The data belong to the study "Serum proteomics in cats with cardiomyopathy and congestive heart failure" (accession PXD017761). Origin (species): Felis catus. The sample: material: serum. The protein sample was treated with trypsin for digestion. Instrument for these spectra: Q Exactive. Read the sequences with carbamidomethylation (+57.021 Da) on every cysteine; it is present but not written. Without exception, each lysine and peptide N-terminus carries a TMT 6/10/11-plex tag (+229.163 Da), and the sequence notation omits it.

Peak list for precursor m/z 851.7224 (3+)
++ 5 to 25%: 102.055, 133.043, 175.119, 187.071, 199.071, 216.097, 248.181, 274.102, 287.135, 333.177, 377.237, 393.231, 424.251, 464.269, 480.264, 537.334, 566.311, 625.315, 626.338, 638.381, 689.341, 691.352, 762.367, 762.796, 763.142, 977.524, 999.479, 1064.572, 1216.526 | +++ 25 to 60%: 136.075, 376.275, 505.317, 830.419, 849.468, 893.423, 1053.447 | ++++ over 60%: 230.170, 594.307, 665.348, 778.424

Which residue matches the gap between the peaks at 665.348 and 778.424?
That is a gap of 113.076, so it matches leucine or isoleucine (L/I) (residue mass 113.084).

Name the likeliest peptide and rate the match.
YSNPSN(+0.98)CYSGESQAICEK (prob. 0.95)

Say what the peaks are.
376.275 (y1), 505.317 (y2), 665.348 (y3), 333.177 (y3 2+), 778.424 (y4), 849.468 (y5), 977.524 (y6), 393.231 (b1), 480.264 (b2), 594.307 (b3), 893.423 (b6), 1053.447 (b7), 566.311 (a3), 187.071 (int. GE), 216.097 (int. SQ), 274.102 (int. SGE), 287.135 (int. SQA), 102.055 (imm(E)), 133.043 (imm(C(cam))), 136.075 (imm(Y)), 230.170 (tag ion)

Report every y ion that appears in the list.
y1, y2, y3, y4, y5 and y6.

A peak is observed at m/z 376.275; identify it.
Assignment for m/z 376.275: y1, i.e. the last residue (K), charge 1+.